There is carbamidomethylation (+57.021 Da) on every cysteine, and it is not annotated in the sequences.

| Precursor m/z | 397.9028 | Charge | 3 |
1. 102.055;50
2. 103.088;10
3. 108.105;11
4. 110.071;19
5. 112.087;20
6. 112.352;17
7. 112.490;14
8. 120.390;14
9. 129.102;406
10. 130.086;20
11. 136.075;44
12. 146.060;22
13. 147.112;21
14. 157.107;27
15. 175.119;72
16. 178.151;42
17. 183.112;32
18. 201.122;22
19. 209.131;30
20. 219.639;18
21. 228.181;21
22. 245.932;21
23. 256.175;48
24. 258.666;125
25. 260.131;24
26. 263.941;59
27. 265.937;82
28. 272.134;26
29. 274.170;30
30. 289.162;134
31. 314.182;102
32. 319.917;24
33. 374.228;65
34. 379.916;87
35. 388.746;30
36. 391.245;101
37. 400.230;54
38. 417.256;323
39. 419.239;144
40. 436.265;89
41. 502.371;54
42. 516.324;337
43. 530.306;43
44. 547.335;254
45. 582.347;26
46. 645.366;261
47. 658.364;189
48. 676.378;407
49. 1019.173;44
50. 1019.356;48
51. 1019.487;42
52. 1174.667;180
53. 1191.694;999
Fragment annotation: 175.12 y1 | 289.16 y2 | 417.26 y3 | 209.13 y3++ | 516.32 y4 | 258.67 y4++ | 645.37 y5 | 256.18 b2 | 419.24 b3 | 547.34 b4 | 274.17 b4++ | 676.38 b5 | 157.11 y1-H2O | 272.13 y2-NH3 | 400.23 y3-NH3 | 314.18 y5-H2O++ | 530.31 b4-NH3 | 658.36 b5-H2O | 228.18 a2 | 391.25 a3 | 1191.69 precursor | 102.06 E immonium | 112.09 R-NH3 immonium | 136.08 Y immonium
Plausible peptides:
- RVYKEVKNR (0.99)
Mods: none; Molecular formula: C52H90N18O14; Theoretical neutral mass: 1190.6884 Da; Precursor mass error: -1.5 ppm; Explained intensity: 71%; Bonds covered: 7 of 8; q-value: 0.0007; From protein: ATP synthase peripheral stalk subunit b, mitochondrial (ATP5PB, P24539); Measured neutral mass: 1190.687 Da

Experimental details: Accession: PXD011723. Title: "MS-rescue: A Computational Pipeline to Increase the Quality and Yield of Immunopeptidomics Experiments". The sample comes from Homo sapiens. Digestion protocol: none (no protease). What were the spectra measured on? Orbitrap Fusion Lumos.